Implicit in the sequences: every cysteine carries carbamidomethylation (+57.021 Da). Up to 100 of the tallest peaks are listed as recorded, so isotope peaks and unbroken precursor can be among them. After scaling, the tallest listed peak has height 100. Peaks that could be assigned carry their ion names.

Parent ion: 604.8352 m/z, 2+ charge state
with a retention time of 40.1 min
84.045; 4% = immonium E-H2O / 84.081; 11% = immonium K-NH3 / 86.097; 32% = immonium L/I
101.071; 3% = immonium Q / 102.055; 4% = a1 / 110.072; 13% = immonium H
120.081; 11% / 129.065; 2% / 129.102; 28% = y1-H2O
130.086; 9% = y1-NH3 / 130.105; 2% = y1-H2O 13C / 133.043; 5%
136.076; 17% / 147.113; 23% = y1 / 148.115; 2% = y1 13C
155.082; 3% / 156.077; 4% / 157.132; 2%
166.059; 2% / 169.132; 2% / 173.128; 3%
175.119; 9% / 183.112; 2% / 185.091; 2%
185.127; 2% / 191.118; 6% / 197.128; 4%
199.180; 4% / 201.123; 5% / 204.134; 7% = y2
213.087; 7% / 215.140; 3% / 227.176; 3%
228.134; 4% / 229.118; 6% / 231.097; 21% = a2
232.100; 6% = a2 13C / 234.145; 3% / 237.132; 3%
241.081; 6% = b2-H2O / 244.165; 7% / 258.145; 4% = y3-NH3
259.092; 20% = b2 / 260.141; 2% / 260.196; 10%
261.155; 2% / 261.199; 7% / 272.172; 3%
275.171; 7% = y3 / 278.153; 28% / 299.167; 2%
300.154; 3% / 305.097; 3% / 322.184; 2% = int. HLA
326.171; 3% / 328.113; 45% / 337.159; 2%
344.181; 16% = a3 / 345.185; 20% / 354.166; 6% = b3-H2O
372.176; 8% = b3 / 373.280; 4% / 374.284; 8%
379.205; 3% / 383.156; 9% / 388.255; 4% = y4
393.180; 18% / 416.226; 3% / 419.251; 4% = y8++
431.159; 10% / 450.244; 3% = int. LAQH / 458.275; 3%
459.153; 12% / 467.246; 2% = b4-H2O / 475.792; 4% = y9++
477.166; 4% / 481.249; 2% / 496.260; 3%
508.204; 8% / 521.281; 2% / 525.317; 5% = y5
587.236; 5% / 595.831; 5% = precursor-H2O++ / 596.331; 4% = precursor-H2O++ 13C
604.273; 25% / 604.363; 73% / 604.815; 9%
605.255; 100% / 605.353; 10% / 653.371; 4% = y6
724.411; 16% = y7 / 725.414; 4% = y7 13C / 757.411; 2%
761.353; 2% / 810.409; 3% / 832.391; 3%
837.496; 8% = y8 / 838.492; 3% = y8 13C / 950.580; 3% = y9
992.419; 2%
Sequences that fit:
- EELLAQHLAGK | 99%
Explained intensity: 34%
Cleavages seen: 9 of 10
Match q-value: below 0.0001
Species: Mus musculus
Neutral mass: 1207.656 Da

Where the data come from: Biological source: Mus musculus. Sample conditions: strain: C57BL/6; material: jejunum enterocytes. Protease: trypsin. The method of fragmentation was HCD.